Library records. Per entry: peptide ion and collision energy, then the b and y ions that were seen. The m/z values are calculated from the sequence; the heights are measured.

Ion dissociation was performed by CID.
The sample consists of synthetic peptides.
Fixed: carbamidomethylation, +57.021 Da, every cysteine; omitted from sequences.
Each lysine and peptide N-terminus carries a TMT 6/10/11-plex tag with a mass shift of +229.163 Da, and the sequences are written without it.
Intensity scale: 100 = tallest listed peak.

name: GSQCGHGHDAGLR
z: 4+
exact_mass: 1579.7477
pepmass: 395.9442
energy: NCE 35
MZ: [175.119,208.634,223.454,242.461,266.148,287.192,288.203,307.155,334.677,345.224,350.829,360.498,363.188,374.224,403.184,412.851,416.262,428.700,431.718,457.211,460.228,469.553,502.282,525.740,531.289,540.244,583.254,604.273,647.789,662.313,668.347,719.334,725.369]
I: [8,2,2,1,7,2,18,8,4,100,38,21,26,71,18,44,53,18,51,2,61,10,17,42,41,52,18,2,2,1,3,2,7]
annotation: ["y1","y4++","y6+++","y7+++","y5++","b1","y2","y9+++","y6++","y3","b8+++","y10+++","y7++","b2","y11+++","b10+++","y4","b6++","y8++","b7++","y9++","b12+++","b3","b8++","y5","y10++","b9++","y11++","y12++","b4","y6","b5","y7"]

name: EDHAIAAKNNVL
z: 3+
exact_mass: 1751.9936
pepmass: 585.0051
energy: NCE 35
MZ: [306.153,341.672,345.213,398.214,433.732,469.251,474.240,479.798,536.340,571.858,611.299,647.880,682.336,697.901,704.901,761.923,795.420,816.514,887.551,958.588]
I: [24,48,10,43,57,29,10,10,100,10,10,48,10,5,14,10,5,10,19,19]
annotation: ["b3++","b4++","y3","b5++","b6++","b7++","b2","y7++","y8++","y9++","b3","b8++","b4","y11++","b9++","b10++","b5","y5","y6","y7"]

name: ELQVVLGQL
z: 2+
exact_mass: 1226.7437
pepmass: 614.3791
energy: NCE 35
MZ: [260.160,317.182,359.213,430.266,472.297,529.334,600.355,628.403,699.424,756.461,798.492,869.545,911.576,968.598]
I: [5,15,4,38,10,22,29,3,22,19,100,4,52,16]
annotation: ["y2","y3","b1","y4","b2","y5","b3","y6","b4","y7","b5","y8","b6","b7"]